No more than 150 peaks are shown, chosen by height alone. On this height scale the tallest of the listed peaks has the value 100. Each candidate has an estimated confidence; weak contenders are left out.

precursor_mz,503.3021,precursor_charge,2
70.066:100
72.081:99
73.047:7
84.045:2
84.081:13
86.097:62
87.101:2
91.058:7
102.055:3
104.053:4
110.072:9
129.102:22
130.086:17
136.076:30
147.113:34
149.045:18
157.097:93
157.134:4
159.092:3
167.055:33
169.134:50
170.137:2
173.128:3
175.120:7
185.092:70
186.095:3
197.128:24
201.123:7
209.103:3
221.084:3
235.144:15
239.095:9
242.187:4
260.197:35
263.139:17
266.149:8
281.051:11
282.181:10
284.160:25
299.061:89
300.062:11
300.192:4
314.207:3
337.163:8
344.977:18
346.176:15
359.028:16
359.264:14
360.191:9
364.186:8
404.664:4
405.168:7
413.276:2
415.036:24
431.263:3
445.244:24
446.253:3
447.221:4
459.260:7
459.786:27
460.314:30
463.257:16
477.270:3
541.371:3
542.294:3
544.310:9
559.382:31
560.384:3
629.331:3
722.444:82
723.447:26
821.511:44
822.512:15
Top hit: SPVYVTVLK
Assignment confidence: near certain
Elemental formula: C48H80N10O13 | Calculated monoisotopic mass: 1004.5906 Da | Precursor mass error: -1.0 ppm | Share of listed intensity explained: 76% | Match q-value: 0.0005 | Order not fixed by the main ion series: none
Annotated peaks:
mz,ion
70.07,imm. P
72.08,imm. V
84.08,imm. K-NH3
86.10,imm. L/I
87.10,imm. L/I isotope
129.10,y1-H2O
130.09,y1-NH3
136.08,imm. Y
147.11,y1
157.10,a2
169.13,int. PV-CO
170.14,int. PV-CO isotope
173.13,int. VT-CO
185.09,b2
186.10,b2 isotope
197.13,int. PV
201.12,int. VT
235.14,int. VY-CO
242.19,y2-H2O
260.20,y2
263.14,int. VY
266.15,b3-H2O
282.18,int. VTV-H2O
284.16,b3
300.19,int. VTV
314.21,int. TVL
346.18,int. YVT-H2O
359.26,y3
360.19,int. PVY
364.19,int. YVT
413.28,int. VTVL
447.22,b4
459.26,int. PVYV
459.79,y8++
460.31,y4
463.26,int. VYVT
541.37,y5-H2O
559.38,y5
560.38,y5 isotope
629.33,b6-H2O
722.44,y6
723.45,y6 isotope
821.51,y7
822.51,y7 isotope

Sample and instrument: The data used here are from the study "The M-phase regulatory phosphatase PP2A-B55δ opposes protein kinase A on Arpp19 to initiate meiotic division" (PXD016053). Sample species: Xenopus laevis. Enzymatic digestion was performed using trypsin. What were the spectra measured on? Q Exactive Plus.